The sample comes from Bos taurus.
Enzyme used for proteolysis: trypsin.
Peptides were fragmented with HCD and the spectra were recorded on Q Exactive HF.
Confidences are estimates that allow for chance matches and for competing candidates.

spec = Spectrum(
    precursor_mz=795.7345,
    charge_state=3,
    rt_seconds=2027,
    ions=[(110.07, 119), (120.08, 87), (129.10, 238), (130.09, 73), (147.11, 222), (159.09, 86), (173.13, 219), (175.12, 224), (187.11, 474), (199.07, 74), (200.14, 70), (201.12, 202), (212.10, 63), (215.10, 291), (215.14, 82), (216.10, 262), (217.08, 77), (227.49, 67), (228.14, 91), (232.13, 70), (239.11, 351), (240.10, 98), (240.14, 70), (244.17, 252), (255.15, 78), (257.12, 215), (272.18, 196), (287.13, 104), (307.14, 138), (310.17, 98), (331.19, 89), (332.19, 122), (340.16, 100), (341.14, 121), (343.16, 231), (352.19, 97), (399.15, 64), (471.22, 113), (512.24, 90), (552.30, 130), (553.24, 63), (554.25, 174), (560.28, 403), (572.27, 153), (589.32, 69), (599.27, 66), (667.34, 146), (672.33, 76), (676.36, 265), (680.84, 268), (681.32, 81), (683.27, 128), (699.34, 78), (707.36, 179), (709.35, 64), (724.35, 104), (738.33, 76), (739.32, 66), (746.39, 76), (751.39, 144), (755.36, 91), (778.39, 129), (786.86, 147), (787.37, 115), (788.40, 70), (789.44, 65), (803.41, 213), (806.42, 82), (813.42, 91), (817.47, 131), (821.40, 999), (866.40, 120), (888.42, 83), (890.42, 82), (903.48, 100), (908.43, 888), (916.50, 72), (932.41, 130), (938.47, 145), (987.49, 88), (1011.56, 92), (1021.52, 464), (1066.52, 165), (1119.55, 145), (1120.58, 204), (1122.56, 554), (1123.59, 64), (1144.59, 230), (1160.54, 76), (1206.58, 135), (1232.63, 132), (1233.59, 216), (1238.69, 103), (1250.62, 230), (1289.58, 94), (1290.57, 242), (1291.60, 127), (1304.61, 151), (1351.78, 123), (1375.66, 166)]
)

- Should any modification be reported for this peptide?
  No modification to report.

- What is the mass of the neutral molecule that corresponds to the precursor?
  Take the m/z, subtract 1.00728, multiply what remains by 3, and you get 2384.182 Da.

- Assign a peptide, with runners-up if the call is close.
  SIPHTISSDQLSSENLSSAVGQK [near certain, 99%]

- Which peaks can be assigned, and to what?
  y11(2+) = 560.28, y7 = 676.36, y1-H2O = 129.10, y1 = 147.11, a2 = 173.13, b2 = 201.12, b10 = 1066.52, y11 = 1119.55, b9 = 938.47, y12 = 1206.58, y3 = 332.19, H immonium = 110.07, y9 = 903.48, b17-NH3(2+) = 890.42, y1-NH3 = 130.09, y6 = 589.32, y8 = 789.44

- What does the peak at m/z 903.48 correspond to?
  The peak at m/z 903.48 comes from y9, that is, the last 9 residues (NLSSAVGQK), charge 1+.